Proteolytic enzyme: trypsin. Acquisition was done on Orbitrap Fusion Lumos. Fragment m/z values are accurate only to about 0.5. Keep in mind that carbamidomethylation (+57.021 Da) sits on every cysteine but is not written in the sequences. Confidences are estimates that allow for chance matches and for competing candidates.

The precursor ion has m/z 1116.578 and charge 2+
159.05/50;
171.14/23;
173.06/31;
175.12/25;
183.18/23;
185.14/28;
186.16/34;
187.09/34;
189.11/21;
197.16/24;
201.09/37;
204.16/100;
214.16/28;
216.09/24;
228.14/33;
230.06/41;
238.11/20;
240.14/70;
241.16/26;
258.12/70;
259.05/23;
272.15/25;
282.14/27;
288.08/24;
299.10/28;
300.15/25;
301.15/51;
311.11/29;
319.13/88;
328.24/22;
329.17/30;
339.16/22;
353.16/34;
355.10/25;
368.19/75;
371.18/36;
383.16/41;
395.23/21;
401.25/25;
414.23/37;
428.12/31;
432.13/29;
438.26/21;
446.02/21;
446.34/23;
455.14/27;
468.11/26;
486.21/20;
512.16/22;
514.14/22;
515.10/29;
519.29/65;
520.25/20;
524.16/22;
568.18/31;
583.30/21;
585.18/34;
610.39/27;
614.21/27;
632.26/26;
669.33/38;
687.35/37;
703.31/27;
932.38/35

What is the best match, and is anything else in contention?
TSQEKLTWLNVNDALSIDGK
P(correct): 0.99
Competing matches: -

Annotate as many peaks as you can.
immonium W: 159.05
b2-H2O: 171.14
y2-H2O: 186.16
b2: 189.11
y2: 204.16
b3-H2O: 299.10
y3: 319.13
b4-H2O: 428.12
y4: 432.13
y5: 519.29
y5+i: 520.25
y6: 632.26
b6-H2O: 669.33
b6: 687.35
y7: 703.31
y9: 932.38

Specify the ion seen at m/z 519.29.
That peak, m/z 519.29, is y5: the last 5 residues (SIDGK), charge 1+.

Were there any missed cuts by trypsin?
1, after K5.

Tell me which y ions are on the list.
y2, y3, y4, y5, y6, y7 and y9.